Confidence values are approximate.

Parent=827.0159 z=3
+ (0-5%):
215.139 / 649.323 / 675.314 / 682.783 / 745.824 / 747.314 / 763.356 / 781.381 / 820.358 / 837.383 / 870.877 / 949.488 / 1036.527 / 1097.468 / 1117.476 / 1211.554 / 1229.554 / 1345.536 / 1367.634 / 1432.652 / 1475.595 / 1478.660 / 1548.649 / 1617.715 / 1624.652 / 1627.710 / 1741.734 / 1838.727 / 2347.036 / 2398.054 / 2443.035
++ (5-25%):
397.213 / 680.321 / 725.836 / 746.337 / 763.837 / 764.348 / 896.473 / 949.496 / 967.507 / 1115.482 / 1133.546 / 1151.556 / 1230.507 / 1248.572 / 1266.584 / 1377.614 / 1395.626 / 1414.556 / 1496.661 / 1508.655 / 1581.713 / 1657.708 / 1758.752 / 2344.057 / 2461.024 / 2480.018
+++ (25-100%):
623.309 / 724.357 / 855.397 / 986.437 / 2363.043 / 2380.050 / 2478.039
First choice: ELDR[+6.0201]EDK[+4.0251]AS[+79.9663]DDEMMTPESER[+6.0201]
Confidence: 99%
Theoretical neutral mass: 2478.0268 Da; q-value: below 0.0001
Peak labels: a(2) = 215.14, y(3) = 397.21, y(5) = 623.31, b(5) = 649.32, b(11)^2 = 682.78, y(6) = 724.36, b(6)-18 = 746.34, b(12)^2 = 747.31, b(13)-98^2 = 763.84, b(6) = 764.35, y(7)-18 = 837.38, y(7) = 855.40, b(7) = 896.47, b(8)-18 = 949.50, b(8) = 967.51, y(8) = 986.44, b(9)-98 = 1036.53, y(9)-18 = 1097.47, y(9) = 1115.48, b(9)-17 = 1117.48, b(10)-98 = 1151.56, y(10) = 1230.51, b(11)-98 = 1266.58, y(11) = 1345.54, b(12)-98 = 1395.63, y(12)-98 = 1414.56, b(12)-18 = 1475.60, y(14)-98 = 1617.72, b(13) = 1624.65, b(14)-98 = 1657.71, b(15)-98 = 1758.75, b(15)-18 = 1838.73

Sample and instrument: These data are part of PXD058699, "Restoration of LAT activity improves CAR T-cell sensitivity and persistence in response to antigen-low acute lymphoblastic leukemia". Taxon: Homo sapiens. The proteins were cleaved with trypsin. The instrument used was Q Exactive HF-X. The peak lists were processed by MaxQuant, which moves fragments of known charge to their 1+ m/z.